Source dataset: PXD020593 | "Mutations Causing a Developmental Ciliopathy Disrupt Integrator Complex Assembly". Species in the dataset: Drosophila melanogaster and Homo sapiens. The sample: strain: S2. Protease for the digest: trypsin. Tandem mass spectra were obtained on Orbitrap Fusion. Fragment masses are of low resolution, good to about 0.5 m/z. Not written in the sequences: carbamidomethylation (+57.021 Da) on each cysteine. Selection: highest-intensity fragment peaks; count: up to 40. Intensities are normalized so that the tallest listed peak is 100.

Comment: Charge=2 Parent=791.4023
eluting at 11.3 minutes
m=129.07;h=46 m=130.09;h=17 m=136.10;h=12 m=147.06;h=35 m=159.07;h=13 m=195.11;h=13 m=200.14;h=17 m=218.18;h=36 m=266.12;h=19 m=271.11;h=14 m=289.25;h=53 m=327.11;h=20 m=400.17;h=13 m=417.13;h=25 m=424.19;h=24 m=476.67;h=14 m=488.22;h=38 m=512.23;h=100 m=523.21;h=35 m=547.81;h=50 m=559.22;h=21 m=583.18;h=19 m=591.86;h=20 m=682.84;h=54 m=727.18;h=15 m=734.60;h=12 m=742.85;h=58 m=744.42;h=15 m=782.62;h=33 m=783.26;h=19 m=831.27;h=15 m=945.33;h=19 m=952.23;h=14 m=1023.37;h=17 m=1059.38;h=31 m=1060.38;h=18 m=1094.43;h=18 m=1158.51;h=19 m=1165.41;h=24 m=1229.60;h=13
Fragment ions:
147.06,y1+ +K
218.18,y2+ +A
289.25,y3+ +A
417.13,y4+ +Q
488.22,y5+ +A
559.22,y6+ +A
744.42,y8+ +NA
831.27,y9+ +S
945.33,y10+ +N
1059.38,y11+ +N
1158.51,y12+ +V
1229.60,y13+ +A
742.85,y16++ +PAS
195.11,b2+ +PP
266.12,b3+ +A
424.19,b5+ +SA
523.21,b6+ +V
952.23,b10+
1023.37,b11+ +A
1094.43,b12+ +A
1165.41,b13+ +A
129.07,y1-H2O+
200.14,y2-H2O+
271.11,y3-H2O+
400.17,y4-NH3+
782.62,precursor-H2O++
1060.38,y11+ isotope
Peptide candidates: {"PPASAVNNSNAAAQAAK": 0.99}
PTMs: none
Chemical formula: C65H108N22O24
Mass error: -0.4 ppm
Order not shown by the fragments: none